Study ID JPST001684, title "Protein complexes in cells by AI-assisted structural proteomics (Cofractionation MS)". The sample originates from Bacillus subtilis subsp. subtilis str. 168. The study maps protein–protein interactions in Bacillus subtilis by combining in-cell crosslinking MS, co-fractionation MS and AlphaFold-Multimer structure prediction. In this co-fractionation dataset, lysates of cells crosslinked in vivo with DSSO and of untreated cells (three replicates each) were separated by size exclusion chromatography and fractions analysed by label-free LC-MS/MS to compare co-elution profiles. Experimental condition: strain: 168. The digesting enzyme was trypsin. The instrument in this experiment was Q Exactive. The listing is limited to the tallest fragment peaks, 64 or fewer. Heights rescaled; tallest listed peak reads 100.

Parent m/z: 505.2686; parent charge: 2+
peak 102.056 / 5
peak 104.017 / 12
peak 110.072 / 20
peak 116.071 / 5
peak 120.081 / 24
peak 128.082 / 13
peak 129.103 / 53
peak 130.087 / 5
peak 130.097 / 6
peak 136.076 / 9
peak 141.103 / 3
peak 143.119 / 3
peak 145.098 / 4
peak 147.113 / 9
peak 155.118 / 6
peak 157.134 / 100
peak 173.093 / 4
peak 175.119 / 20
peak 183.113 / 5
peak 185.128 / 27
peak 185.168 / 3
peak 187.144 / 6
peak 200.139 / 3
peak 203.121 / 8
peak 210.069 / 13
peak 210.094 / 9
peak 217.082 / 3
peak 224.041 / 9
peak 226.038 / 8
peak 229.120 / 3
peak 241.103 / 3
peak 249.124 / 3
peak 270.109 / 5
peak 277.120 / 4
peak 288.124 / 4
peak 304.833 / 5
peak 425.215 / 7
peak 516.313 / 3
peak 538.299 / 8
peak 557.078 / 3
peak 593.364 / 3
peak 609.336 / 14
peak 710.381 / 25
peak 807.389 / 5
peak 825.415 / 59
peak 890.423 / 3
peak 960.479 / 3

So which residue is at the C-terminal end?
Residue: arginine (R).

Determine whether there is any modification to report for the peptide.
No, none to report.

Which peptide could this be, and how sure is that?
  AIDTAIYSR (99%)

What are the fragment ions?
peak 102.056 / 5 ?
peak 104.017 / 12 ?
peak 110.072 / 20 ?
peak 116.071 / 5 ?
peak 120.081 / 24 ?
peak 128.082 / 13 ?
peak 129.103 / 53 ?
peak 130.087 / 5 ?
peak 130.097 / 6 ?
peak 136.076 / 9 Imm-Y
peak 141.103 / 3 ?
peak 143.119 / 3 ?
peak 145.098 / 4 int TA-CO
peak 147.113 / 9 ?
peak 155.118 / 6 ?
peak 157.134 / 100 a(2)
peak 173.093 / 4 int TA
peak 175.119 / 20 y(1)
peak 183.113 / 5 ?
peak 185.128 / 27 b(2)
peak 185.168 / 3 ?
peak 187.144 / 6 ?
peak 200.139 / 3 ?
peak 203.121 / 8 ?
peak 210.069 / 13 ?
peak 210.094 / 9 ?
peak 217.082 / 3 int DT
peak 224.041 / 9 ?
peak 226.038 / 8 ?
peak 229.120 / 3 int ID
peak 241.103 / 3 ?
peak 249.124 / 3 ?
peak 270.109 / 5 ?
peak 277.120 / 4 ?
peak 288.124 / 4 ?
peak 304.833 / 5 ?
peak 425.215 / 7 y(3)
peak 516.313 / 3 ?
peak 538.299 / 8 y(4)
peak 557.078 / 3 ?
peak 593.364 / 3 ?
peak 609.336 / 14 y(5)
peak 710.381 / 25 y(6)
peak 807.389 / 5 ?
peak 825.415 / 59 y(7)
peak 890.423 / 3 ?
peak 960.479 / 3 ?

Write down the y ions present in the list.
y1, y3, y4, y5, y6 and y7.

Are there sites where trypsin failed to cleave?
No missed sites.